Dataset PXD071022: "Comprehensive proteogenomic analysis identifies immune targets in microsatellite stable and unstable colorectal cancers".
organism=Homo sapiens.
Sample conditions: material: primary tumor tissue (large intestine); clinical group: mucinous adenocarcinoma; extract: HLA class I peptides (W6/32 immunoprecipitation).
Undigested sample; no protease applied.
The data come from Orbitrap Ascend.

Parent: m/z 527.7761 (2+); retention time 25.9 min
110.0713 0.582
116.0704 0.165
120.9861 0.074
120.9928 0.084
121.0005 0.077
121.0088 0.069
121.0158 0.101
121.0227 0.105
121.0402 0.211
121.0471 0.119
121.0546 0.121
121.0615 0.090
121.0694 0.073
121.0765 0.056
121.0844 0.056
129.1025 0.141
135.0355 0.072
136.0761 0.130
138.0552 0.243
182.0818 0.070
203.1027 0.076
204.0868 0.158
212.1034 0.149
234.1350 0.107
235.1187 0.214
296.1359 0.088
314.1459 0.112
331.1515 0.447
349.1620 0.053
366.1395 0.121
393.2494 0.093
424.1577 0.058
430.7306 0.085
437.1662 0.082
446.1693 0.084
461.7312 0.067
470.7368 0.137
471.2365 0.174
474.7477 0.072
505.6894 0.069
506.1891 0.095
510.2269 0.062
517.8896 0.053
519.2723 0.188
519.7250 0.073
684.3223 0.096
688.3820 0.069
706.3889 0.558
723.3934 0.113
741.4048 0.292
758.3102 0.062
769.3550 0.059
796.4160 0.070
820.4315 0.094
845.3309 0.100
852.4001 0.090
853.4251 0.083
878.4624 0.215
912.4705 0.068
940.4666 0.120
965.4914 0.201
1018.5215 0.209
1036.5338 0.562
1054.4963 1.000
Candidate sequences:
- HPNPPVVHSA 99%
Mods: none | Elemental formula: C47H71N15O13 | Share of listed intensity explained: 33% | Bonds covered: 5 of 9 | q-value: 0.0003 | Species: Homo sapiens | Observed mass: 1053.538 Da | Residues the ladder does not order: H1-P2, P4-V7
Identified fragments: Imm-H 110.0713; b2 235.1187; y3-H2O 296.1359; y3 314.1459; b3-H2O 331.1515; b3 349.1620; int PPVV 393.2494; b8-H2O 2+ 430.7306; y7-H2O 688.3820; y7 706.3889; b7-H2O 723.3934; b7 741.4048; y8 820.4315; b8 878.4624; b9 965.4914